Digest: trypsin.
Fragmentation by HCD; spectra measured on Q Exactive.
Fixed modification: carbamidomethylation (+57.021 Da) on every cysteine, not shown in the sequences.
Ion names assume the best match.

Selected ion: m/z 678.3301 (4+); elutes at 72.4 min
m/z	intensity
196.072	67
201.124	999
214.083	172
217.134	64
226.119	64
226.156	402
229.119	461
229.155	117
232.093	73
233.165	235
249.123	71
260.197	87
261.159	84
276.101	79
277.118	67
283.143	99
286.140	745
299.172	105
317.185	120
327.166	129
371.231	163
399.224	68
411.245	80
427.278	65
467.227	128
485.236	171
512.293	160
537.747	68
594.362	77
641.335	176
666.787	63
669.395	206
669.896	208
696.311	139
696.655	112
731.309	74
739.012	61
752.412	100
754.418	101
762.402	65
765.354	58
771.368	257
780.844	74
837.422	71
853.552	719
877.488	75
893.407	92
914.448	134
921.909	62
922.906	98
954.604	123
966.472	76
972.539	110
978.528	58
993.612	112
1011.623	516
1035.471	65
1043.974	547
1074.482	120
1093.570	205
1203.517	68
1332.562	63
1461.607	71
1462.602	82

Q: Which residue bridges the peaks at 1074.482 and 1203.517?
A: That is a gap of 129.035, so it matches glutamate (E) (residue mass 129.043).

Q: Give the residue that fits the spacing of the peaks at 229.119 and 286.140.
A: The distance between the peaks is 57.021, which fits the residue mass of glycine (G), 57.021.

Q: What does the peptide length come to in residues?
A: 23 amino acid residues.

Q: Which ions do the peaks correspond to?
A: y3 (411.245), y4 (512.293), y5 (641.335), y6 (754.418), y7 (914.448), y8 (1074.482), y8(2+) (537.747), y9 (1203.517), y10 (1332.562), y10(2+) (666.787), y11 (1461.607), y11(2+) (731.309), y12(2+) (780.844), y14(2+) (893.407), y15(2+) (921.909), y17(2+) (1043.974), y17(3+) (696.311), y18(3+) (739.012), y19(3+) (771.368), b2 (229.119), b3 (286.140), b4 (399.224), b18(2+) (1035.471), a2 (201.124), a4 (371.231), internal PQ (226.119), internal PK (226.156), internal ETHV (467.227), y11 iso1 (1462.602)

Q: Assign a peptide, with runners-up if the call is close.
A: DLGIPKPFGPQVEEECCLETHVR
Reliability: firm, 99%

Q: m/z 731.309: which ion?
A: The peak at m/z 731.309 comes from y11(2+), that is, the last 11 residues (EEECCLETHVR), charge 2+.

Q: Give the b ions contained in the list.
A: b2, b3, b4 and b18.

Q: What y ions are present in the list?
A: y3, y4, y5, y6, y7, y8, y9, y10, y11, y12, y14, y15, y17, y18 and y19.

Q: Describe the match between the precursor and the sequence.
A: Error +0.8 ppm vs. calculated m/z 678.3295.